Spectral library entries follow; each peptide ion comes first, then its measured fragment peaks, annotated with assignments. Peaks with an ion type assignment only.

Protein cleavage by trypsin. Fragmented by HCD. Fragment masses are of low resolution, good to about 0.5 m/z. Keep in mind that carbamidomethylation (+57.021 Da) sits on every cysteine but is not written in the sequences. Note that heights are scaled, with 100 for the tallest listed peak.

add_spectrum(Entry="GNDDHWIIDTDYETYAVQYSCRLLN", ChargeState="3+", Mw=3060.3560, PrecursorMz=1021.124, MZ=[155.08,270.23,539.24,675.43,725.31,726.33,762.52,763.37,810.48,838.43,923.54,925.55,926.53,934.46,951.57,952.56,1035.61,1053.67,1054.60,1066.62,1067.53,1152.80,1153.66,1167.55,1223.78,1224.67,1282.71,1283.60,1445.75,1487.97,1574.81], i=[13.2,50.9,27.2,19.4,51.9,16.1,60.7,16.1,27.3,100.0,10.6,82.9,21.0,13.2,64.5,36.6,13.8,93.1,47.4,38.3,14.6,51.2,27.7,14.9,61.4,20.4,40.3,13.8,15.7,12.0,16.5], ion=["b(2)-NH3","b(5)^2 or b(3)-NH3","b(5)","y(5)","b(6)","b(6) M+1","y(6)","y(6) M+1","a(7)","b(7) or b(14)^2","a(8)","y(7)","y(7) M+1","b(8)-NH3","b(8)","b(8) M+1","y(8)-H2O","y(8)","y(8) M+1","b(9)","b(9) M+1","y(9)","y(9) M+1","b(10)","y(10)","y(10) M+1","b(11)","b(11) M+1","b(12) or y(23)^2","y(12)","b(13)"])
ID confidence: 0.99